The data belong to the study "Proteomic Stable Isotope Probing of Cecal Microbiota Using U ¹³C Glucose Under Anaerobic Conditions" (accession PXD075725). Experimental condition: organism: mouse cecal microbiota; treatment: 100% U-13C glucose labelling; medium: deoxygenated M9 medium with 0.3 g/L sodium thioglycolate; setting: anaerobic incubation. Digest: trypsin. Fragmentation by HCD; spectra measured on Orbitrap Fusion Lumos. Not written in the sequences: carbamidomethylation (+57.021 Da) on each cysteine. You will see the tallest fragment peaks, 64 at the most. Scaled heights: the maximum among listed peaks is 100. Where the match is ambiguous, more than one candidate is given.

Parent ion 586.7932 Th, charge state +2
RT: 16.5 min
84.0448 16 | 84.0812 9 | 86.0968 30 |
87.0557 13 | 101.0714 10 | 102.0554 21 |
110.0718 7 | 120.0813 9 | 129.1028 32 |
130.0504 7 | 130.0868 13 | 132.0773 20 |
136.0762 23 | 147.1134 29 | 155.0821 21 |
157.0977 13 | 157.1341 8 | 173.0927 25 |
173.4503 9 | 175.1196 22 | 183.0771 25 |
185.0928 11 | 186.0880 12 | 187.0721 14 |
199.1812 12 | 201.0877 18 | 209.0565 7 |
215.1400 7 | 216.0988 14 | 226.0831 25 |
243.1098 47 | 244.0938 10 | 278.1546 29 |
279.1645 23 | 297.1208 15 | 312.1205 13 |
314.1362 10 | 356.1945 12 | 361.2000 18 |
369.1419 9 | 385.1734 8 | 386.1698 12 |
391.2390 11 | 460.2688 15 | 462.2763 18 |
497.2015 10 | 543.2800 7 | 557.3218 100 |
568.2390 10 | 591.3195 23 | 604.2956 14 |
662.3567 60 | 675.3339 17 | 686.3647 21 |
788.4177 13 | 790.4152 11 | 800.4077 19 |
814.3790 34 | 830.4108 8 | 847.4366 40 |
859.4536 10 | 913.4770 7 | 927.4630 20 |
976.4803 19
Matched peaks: 147.1134 y1+ +K, 604.2956 y6+, 675.3339 y7+ +A, 788.4177 y8+ +L, 859.4536 y9+ +A, 543.2800 y11++ +PE, 185.0928 b2+ +SP, 314.1362 b3+ +E, 385.1734 b4+ +A, 129.1028 y1-H2O+, 130.0868 y1-NH3+, 157.0977 a2+, 84.0448 imm. E-H2O, 84.0812 imm. K-NH3, 86.0968 imm. L/I, 102.0554 imm. E
Peptide candidates:
#1 SPEALAGDDAVK | fairly high
Modifications: none; Chemical formula: C49H81N13O20; Theoretical neutral mass: 1171.5721 Da; Explained intensity: 22%; Backbone bonds with an ion: 7 of 11; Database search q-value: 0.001; Neutral mass: 1171.572 Da; Specificity: one end was not made by the enzyme; Order taken from the database: G7-V11